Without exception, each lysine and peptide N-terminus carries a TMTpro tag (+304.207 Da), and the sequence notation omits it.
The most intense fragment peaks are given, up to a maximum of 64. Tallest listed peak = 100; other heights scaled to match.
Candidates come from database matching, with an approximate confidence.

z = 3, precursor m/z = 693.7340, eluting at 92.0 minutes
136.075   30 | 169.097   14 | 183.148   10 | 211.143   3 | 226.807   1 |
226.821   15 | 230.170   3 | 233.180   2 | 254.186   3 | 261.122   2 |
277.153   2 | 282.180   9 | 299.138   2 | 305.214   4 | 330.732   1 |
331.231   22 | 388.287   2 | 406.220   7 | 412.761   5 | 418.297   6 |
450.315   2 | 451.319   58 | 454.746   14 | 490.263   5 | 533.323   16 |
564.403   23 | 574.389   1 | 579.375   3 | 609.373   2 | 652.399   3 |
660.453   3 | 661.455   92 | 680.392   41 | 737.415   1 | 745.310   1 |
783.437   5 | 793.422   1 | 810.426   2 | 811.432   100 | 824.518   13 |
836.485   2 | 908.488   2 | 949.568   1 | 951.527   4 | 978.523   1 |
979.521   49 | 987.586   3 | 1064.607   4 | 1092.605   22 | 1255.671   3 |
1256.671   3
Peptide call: LDFMPALYYPIK (0.65) / LDFMPALYYPLK (0.35)
These differ only by I and L, which have the same mass.
Measured neutral mass: 2078.180 Da
Assigned peaks for the first candidate:
  136.08 Imm-Y
  169.10 int PA
  183.15 int PI-CO
  211.14 int PI
  261.12 int YP
  277.15 int LY
  282.18 int PAL
  305.21 tag ion
  331.23 y3++
  412.76 y4++
  418.30 b1
  451.32 y1
  533.32 b2
  564.40 y2
  652.40 a3
  661.46 y3
  680.39 b3
  783.44 a4
  793.42 b4-H2O
  811.43 b4
  824.52 y4
  908.49 b5
  951.53 a6
  979.52 b6
  987.59 y5
  1064.61 a7
  1092.61 b7
  1255.67 b8
  1256.67 b8 isotope

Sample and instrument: The sample was prepared from Bdellovibrio bacteriovorus HD100. Sample details: strain: HD100 and K-12 MG1655; material: cell pellet; genotype: wild type; medium: Ca/HEPES buffer. Protein cleavage by trypsin. Mass spectrometer used: Orbitrap Fusion Lumos.